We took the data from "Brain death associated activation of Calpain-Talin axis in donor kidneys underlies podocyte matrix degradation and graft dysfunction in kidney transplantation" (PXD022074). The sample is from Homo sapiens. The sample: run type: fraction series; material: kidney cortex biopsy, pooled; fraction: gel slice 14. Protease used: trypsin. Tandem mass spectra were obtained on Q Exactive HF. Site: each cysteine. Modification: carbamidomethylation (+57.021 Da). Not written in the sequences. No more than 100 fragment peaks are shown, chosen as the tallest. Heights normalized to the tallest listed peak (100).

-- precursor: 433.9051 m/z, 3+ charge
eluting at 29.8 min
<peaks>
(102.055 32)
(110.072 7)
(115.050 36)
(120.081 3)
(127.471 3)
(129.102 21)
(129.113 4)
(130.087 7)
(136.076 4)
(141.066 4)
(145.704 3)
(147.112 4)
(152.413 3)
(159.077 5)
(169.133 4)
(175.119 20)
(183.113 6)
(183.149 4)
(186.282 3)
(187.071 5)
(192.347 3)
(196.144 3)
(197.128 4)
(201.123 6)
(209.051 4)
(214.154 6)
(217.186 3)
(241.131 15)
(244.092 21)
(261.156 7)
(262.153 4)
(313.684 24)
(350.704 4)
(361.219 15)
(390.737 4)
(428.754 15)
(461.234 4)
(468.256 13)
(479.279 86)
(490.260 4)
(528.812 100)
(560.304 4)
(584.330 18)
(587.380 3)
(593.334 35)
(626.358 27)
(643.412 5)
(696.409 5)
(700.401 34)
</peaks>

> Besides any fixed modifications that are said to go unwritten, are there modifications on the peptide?
The answer is no.

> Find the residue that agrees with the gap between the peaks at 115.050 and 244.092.
Gap 129.042: glutamate (E), residue mass 129.043.

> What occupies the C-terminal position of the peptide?
The residue is arginine (R).

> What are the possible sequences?
1. GGEVTRPLEVSR | 99%

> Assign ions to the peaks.
528.812,y9^2
479.279,y8^2
115.050,b2
593.334,y10^2
700.401,y6
102.055,immonium E
244.092,b3
175.119,y1
584.330,y10-18^2
361.219,y3
428.754,y7^2
201.123,int. VT
183.113,int. VT-18
187.071,int. GE
159.077,int. GE-28
262.153,y2
490.260,y4
129.113,immonium R
350.704,y6^2

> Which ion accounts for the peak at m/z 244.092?
You are looking at b3 at m/z 244.092, which corresponds to the first 3 residues (GGE), charge 1+.

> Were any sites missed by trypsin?
None.